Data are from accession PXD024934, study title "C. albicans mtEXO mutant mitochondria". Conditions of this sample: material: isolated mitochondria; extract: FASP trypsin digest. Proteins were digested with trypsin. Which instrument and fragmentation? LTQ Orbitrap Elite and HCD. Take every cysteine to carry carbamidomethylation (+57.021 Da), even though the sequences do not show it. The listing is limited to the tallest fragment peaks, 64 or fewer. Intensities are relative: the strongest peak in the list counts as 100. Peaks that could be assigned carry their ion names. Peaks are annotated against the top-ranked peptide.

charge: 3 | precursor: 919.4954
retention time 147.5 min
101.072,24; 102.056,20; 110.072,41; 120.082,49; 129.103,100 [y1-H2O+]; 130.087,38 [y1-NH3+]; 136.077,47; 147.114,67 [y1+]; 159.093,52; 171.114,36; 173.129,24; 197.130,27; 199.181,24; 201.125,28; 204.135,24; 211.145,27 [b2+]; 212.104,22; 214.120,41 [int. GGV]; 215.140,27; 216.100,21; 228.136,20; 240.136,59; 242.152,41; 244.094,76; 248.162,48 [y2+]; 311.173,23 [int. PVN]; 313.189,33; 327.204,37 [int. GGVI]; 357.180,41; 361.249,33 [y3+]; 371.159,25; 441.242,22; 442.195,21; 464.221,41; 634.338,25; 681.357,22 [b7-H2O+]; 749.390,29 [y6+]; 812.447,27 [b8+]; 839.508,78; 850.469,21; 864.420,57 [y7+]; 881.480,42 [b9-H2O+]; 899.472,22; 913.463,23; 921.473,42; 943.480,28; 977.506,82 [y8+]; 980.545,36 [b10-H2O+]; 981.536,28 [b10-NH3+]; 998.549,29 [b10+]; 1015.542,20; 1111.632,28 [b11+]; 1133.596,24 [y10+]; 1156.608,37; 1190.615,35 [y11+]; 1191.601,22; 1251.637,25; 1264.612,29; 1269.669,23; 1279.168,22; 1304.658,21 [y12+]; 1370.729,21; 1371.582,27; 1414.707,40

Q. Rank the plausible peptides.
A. LPVNTSSLSVLLNNNGGVIDDCIITK (high, 99%)

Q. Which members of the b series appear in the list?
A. b2, b8, b10 and b11.

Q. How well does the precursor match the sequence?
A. Calculation gives m/z 919.4881, hence an error of +7.9 ppm.

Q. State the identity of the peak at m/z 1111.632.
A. At m/z 1111.632 the ion is b11+, which denotes the first 11 residues (LPVNTSSLSVL), charge 1+.

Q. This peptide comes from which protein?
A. Aminomethyltransferase (GCV1, A0A1D8PPW9), residues 93 to 118.